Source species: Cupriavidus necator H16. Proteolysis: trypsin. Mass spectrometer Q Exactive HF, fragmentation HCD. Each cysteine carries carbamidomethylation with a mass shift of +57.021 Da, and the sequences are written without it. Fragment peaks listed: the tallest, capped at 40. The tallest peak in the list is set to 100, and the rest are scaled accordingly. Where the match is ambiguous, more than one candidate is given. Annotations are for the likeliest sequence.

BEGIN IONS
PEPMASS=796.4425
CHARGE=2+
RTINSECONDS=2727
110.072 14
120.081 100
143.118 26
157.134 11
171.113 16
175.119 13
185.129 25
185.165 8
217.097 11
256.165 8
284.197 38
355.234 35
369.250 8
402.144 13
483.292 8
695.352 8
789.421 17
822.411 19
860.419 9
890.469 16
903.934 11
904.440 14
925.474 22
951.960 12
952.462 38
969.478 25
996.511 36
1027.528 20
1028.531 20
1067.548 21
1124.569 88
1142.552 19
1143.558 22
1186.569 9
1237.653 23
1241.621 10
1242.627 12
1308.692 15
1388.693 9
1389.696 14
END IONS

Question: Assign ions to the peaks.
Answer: 175.119 [y1 +R]; 925.474 [y8]; 996.511 [y9 +A]; 1067.548 [y10 +A]; 1124.569 [y11 +G]; 1237.653 [y12 +L]; 1308.692 [y13 +A]; 185.129 [b2 +AL]; 284.197 [b3 +V]; 355.234 [b4 +A]; 157.134 [a2]

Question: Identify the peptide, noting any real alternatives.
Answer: ALVALGAAEPLNEAPR
ID confidence: 0.99
Also possible: n/a
Apparently also in the isolation window: AVLTGHDGAFFSAPSGCIFVDHTTASANVAR, charge 4, m/z 794.89; its peaks: 171.113 [b2]; 789.421 [y8]; 822.411 [b9]; 890.469 [y9]; 969.478 [b10]; 1027.528 [y10]; 1142.552 [y11]; 1241.621 [y12]; 1388.693 [y13]